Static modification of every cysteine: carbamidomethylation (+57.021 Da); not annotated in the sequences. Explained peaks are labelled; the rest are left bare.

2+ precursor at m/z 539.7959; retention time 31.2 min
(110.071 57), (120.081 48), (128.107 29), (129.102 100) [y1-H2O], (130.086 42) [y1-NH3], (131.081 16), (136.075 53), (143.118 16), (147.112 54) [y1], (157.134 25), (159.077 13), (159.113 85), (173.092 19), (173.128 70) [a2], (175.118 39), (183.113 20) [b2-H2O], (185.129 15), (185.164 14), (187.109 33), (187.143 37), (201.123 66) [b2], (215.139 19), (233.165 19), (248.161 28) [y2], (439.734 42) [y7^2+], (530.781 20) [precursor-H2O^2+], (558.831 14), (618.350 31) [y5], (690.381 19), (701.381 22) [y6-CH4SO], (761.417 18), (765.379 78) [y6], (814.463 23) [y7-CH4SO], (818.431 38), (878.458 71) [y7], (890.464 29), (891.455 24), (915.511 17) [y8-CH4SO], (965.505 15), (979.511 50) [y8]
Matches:
#1 VTLM(ox)EQLTK: 0.99
Mods: oxidation on M4 | Calculated monoisotopic mass: 1077.5740 Da | Mass error: +3.0 ppm | Bonds covered: 6 of 8 | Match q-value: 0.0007 | Protein's organism: Mus musculus | Observed mass: 1077.577 Da | Residues whose order the peaks leave open: E5-L7

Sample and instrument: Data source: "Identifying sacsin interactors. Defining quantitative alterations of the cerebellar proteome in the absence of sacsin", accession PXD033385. The study's record names Homo sapiens and Mus musculus. The sample: strain: C57BL/6; material: cerebellum; genotype: Sacs knockout; extract: whole tissue lysate (8 M urea); method: Orbitrap Exploris 480. Enzyme: trypsin. Precursor fragmentation: HCD.